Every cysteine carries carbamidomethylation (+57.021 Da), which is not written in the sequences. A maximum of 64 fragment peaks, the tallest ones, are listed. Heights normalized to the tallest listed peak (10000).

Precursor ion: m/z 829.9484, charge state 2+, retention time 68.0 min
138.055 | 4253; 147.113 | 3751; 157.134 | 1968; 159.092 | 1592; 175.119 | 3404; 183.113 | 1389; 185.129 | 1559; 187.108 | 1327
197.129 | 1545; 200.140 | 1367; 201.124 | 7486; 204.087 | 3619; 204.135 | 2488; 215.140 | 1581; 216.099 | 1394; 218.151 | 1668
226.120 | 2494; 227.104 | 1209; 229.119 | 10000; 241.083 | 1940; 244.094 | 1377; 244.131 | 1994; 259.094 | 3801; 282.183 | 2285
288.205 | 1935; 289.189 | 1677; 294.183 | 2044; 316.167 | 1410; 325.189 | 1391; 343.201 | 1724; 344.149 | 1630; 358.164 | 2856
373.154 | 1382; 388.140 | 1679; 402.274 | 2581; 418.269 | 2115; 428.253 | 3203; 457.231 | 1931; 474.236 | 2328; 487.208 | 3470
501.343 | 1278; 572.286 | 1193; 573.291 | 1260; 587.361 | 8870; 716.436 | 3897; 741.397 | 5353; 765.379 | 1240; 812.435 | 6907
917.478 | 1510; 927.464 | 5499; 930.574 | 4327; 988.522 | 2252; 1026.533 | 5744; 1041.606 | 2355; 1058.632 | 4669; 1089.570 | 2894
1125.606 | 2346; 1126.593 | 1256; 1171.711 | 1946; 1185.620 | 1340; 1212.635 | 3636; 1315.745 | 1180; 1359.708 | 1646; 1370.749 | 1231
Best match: LSVFSVVDAPVAPSDR (90%)
Mods: none
Theoretical neutral mass: 1657.8675 Da
Mass error: +8.9 ppm
Intensity explained: 28%
Cleavages seen: 10 of 15
From protein: Presequence protease, mitochondrial (PITRM1, A0A6J2D529)
Residues: 954-969
Protein's organism: Zalophus californianus
Stretches of unproven order: L1-S2, P10-A12, P13-D15
Ions assigned:
201.124  b2
812.435  y8
1026.533  y10
927.464  y9
741.397  y7
1212.635  y12
175.119  y1
1125.606  y11
474.236  y4
282.183  b3-18
1359.708  y13
183.113  b2-18
Looks chimeric with: VEEEIQTLSQVLAAK/2 at m/z 829.45, with y1 147.113, y2 218.151, b2 229.119, y3 289.189, b3 358.164, y4 402.274, b4 487.208, y5 501.343, y7 716.436, y9 930.574, y10 1058.632, y11 1171.711

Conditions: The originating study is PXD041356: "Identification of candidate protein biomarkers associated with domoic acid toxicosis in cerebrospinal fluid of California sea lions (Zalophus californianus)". Species sampled: Zalophus californianus. Digestion enzyme: trypsin. Mass spectrometer used: Orbitrap Fusion Lumos.